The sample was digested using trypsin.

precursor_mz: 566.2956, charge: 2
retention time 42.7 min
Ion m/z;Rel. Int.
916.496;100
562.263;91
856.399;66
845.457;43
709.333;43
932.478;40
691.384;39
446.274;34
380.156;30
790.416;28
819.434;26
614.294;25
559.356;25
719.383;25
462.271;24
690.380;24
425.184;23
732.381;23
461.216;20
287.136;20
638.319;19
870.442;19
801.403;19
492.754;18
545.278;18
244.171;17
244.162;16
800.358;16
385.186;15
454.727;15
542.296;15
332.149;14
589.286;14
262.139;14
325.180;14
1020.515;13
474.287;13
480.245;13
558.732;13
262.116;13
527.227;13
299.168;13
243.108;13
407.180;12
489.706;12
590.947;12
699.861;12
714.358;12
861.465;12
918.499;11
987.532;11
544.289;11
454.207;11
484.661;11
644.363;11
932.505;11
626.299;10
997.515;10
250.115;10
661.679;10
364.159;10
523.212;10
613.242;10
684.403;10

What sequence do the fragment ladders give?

Precursor m/z = 566.2956, charge = 2+, neutral mass = 1130.577 Da.

y series read C-terminus first; origin at water plus a proton (19.018):
y2 262.139: +243.121 = possibly D + K, or R + S (order not shown)
y4 474.287: +212.148 = possibly L/I + V (order not shown)
y6 732.381: +258.094 = maybe E + E
y7 845.457: +113.076 = L/I
y8 916.496: +71.039 = A
y9 987.532: +71.036 = A
Gap between the last y ion and the whole peptide (MH+): 144.05 = S with the terminal +57.02

b series read N-terminus first; origin at a proton (1.007):
b? 287.136: +286.129 = residues left unassigned
b? 870.442: +583.306 = residues left unassigned
Gap from the last b ion to MH+ - H2O: 243.13 = possibly D + K, or R + S (order not shown)

What the steps support is [+57.0215]-SAAL<gap 258.094><gap 212.148><gap 243.121>; they leave the rest open. Each L may be isoleucine.

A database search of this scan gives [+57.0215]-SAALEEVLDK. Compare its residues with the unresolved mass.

258.094 = EE (calculated 258.085)
212.148 = VL (calculated 212.152)
243.121 = DK (calculated 243.122)
Total: 1130.582 Da calculated, 1130.577 Da from the precursor.

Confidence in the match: probable
Annotated peaks: {"262.139": "y2", "474.287": "y4", "732.381": "y6", "845.457": "y7", "916.496": "y8", "987.532": "y9", "287.136": "b3", "870.442": "b8", "714.358": "y6-H2O"}